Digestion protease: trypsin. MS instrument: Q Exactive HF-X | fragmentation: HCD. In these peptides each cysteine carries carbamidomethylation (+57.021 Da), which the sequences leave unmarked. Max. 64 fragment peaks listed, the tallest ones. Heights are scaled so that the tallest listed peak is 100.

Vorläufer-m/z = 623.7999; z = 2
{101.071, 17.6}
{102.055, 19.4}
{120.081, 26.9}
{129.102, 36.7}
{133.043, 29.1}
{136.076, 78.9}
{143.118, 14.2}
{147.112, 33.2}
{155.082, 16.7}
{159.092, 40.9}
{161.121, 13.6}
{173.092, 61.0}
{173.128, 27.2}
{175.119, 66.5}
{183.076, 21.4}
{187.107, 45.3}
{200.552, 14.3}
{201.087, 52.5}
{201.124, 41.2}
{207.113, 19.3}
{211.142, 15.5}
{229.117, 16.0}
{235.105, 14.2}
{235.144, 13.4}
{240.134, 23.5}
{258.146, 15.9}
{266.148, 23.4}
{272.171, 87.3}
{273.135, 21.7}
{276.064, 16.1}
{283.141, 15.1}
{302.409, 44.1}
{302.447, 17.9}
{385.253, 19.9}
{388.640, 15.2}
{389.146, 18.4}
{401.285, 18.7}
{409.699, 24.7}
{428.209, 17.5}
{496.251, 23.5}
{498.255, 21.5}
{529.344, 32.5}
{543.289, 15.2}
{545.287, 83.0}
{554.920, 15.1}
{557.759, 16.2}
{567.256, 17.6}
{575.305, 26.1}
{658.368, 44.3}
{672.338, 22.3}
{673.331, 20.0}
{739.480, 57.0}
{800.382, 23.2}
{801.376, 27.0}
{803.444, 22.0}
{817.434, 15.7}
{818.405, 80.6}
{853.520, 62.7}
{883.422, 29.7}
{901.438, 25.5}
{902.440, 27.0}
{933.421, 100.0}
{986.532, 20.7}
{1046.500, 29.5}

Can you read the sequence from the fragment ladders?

Precursor m/z 623.7999 at 2+ works out to 1245.585 Da neutral mass.

y ladder (C-terminus first), start = water + proton (19.018):
y1 175.119: +156.101 = R
y2 272.171: +97.052 = P
y3 385.253: +113.082 = L/I
y4 545.287: +160.034 = C(+57.02)
y5 658.368: +113.081 = L/I
y6 818.405: +160.037 = C(+57.02)
y7 933.421: +115.016 = D
y8 1046.500: +113.079 = L/I
Delta (MH+ - last y): 200.09 = perhaps A + E (order unknown)

Reading, N- to C-terminus: <gap 200.09>LDCLCLPR (unresolved stretches are given as masses). Leu and Ile weigh the same, so both are written L.

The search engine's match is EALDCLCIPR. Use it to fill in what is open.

200.09 = EA (calculated 200.080)
The whole peptide comes to 1245.585 Da, against 1245.585 measured.

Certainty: confident, 99%
Ion assignments: 102.06 = a1 | 133.04 = C(cam) immonium | 173.09 = a2 | 175.12 = y1 | 183.08 = b2-H2O | 201.09 = b2 | 272.17 = y2 | 385.25 = y3 | 389.15 = internal LDC | 409.70 = y6++ | 545.29 = y4 | 658.37 = y5 | 801.38 = y6-NH3 | 818.41 = y6 | 933.42 = y7 | 1046.50 = y8